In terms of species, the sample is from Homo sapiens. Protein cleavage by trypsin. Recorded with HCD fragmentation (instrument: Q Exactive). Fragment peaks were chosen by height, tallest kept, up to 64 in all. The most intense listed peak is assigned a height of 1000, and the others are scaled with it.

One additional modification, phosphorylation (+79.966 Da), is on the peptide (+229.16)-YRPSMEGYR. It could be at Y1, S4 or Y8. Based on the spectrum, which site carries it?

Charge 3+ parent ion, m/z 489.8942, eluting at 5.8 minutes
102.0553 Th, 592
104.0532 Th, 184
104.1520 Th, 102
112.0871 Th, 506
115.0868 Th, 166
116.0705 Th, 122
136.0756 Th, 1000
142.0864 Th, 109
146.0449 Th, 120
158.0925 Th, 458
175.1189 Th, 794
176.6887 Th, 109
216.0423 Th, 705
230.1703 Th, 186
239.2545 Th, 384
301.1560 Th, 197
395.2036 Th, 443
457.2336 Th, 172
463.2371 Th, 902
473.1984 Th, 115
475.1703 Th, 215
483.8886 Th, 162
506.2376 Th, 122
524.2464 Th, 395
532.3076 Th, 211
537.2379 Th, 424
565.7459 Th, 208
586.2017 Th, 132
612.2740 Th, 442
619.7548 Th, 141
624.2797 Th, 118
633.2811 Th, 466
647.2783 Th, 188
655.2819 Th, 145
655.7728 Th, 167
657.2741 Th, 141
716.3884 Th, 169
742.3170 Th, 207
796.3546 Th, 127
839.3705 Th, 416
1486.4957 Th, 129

Agreement with b1 at 473.1984, y6 at 742.3170 and y7 at 839.3705 is found for Y1 but not for S4. The signal assigned to y3 at 395.2036, b6^2+ at 537.2379 and y7 at 839.3705 is compatible with Y1 and not with Y8. The location is Y1: (+229.16)-Y(+79.97)RPSMEGYR.

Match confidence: 0.99
Peaks accounted for:
102.06,imm(E)
104.05,imm(M)
112.09,imm(R-NH3)
136.08,imm(Y)
158.09,y1-NH3
175.12,y1
216.04,imm(Y(ph))
230.17,tag ion
395.20,y3
457.23,p-H3PO4^3+
473.20,b1
483.89,p-H2O^3+
506.24,y4-H2O
524.25,y4
537.24,b6^2+
565.75,b7^2+
612.27,b2-NH3
647.28,b8^2+
655.28,y5
742.32,y6
796.35,b4-NH3
839.37,y7